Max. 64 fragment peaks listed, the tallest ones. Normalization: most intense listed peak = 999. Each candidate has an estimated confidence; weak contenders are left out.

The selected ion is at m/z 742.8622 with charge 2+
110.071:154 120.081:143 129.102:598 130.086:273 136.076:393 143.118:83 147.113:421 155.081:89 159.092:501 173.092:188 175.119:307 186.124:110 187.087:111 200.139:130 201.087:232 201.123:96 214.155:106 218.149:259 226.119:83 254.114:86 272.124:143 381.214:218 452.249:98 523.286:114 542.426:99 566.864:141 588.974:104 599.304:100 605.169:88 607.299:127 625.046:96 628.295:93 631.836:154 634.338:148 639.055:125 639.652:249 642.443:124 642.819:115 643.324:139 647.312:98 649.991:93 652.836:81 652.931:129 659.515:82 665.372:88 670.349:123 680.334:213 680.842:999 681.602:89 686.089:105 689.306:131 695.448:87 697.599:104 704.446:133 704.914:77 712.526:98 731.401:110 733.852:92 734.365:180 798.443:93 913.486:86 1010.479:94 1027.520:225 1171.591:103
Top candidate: EAAWNDKFAAYAK (99%)
Elemental formula: C69H97N17O20
Monoisotopic mass: 1483.7096 Da
Precursor mass error: +0.2 ppm
Matched intensity: 47%
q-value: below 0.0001
Stretches of unproven order: E1-A2
Explained peaks: 120.081 is imm F, 129.102 is y1-H2O, 130.086 is y1-NH3, 136.076 is imm Y, 147.113 is y1, 159.092 is imm W, 173.092 is a2, 200.139 is y2-H2O, 201.087 is b2, 201.123 is y2-NH3, 218.149 is y2, 254.114 is b3-H2O, 272.124 is b3, 381.214 is y3, 452.249 is y4, 523.286 is y5, 607.299 is y10(2+), 642.819 is y11(2+), 643.324 is y11(2+) isotope, 670.349 is y6, 733.852 is precursor-H2O(2+), 798.443 is y7, 913.486 is y8, 1010.479 is y9-NH3, 1027.520 is y9

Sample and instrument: The proteins underwent trypsin digestion. Instrument used: Q Exactive HF. Fragmentation used: HCD.